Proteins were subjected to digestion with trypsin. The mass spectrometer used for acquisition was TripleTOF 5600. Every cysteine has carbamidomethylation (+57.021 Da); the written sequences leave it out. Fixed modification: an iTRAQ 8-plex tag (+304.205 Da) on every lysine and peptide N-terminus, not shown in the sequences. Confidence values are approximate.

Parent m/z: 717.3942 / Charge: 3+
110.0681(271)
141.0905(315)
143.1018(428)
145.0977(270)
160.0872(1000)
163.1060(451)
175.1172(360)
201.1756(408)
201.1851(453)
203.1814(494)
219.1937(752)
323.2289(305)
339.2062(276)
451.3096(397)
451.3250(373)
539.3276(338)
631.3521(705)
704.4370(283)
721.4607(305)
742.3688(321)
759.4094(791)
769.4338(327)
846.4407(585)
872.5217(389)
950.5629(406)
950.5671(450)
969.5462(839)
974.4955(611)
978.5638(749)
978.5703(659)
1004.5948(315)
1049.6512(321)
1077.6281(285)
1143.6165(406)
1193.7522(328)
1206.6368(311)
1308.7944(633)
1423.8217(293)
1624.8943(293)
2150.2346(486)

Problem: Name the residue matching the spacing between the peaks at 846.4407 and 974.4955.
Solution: The peaks are 128.0548 apart, matching glutamine (Q) with residue mass 128.0586.

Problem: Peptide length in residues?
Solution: Peptide length = 16 residues.

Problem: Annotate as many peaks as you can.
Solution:
y1: 175.12
b6^2: 539.33
y6: 631.35
b3-NH3: 704.44
b3: 721.46
y7: 759.41
y8: 846.44
a5: 950.57
y9: 974.50
b5: 978.57
b6: 1077.63

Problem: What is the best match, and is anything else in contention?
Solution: RFIQEVVQSQQAAVSR
Estimated confidence: 90%
Runners-up: none